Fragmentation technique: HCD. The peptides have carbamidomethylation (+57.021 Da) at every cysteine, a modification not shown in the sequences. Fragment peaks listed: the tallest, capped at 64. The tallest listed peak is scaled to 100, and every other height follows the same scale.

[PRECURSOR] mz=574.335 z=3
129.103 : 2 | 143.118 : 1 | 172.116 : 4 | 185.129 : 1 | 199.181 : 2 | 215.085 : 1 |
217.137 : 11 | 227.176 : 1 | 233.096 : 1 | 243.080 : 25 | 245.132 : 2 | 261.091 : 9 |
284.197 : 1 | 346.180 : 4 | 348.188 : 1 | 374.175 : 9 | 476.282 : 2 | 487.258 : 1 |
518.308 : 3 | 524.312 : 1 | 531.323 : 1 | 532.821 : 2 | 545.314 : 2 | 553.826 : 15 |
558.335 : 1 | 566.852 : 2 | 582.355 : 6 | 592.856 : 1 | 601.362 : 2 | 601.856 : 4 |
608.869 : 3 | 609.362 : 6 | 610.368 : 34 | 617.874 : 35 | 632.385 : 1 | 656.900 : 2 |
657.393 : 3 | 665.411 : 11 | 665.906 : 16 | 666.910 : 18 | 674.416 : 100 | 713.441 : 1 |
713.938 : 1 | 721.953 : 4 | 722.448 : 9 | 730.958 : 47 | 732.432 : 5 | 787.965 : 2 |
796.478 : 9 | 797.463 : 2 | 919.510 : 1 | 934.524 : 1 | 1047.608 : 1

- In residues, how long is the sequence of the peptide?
  Residue count: 14.

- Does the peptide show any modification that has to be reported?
  Yes. To be listed: acetylation on the N-terminus.

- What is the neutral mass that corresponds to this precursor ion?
  1719.983 Da. Working: subtract the proton mass 1.00728 from the m/z, then multiply by 3.

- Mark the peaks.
  y3 = 348.188, y4 = 476.282, y5 = 632.385, y8^2+ = 532.821, y9^2+ = 582.355, y10^2+ = 617.874, y11^2+ = 674.416, y12^2+ = 730.958, y13^2+ = 796.478, y13^3+ = 531.323, b2 = 261.091, b3 = 374.175, b4 = 487.258, b9^2+ = 545.314, y1-H2O = 129.103, y7-NH3 = 934.524, y8-NH3 = 1047.608, y8-NH3^2+ = 524.312, y10-H2O^2+ = 608.869, y10-NH3^2+ = 609.362, y11-H2O^2+ = 665.411, y11-NH3^2+ = 665.906, y12-H2O^2+ = 721.953, y12-NH3^2+ = 722.448, y13-NH3^2+ = 787.965, b2-H2O = 243.080, a2 = 233.096, a3 = 346.180, internal LA = 185.129, internal IL-CO = 199.181, internal MI-CO = 217.137, internal IL = 227.176, internal MI = 245.132, internal LAV = 284.197

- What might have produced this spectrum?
  (ac)-SMILAVLYRRKNSK
Certainty: confident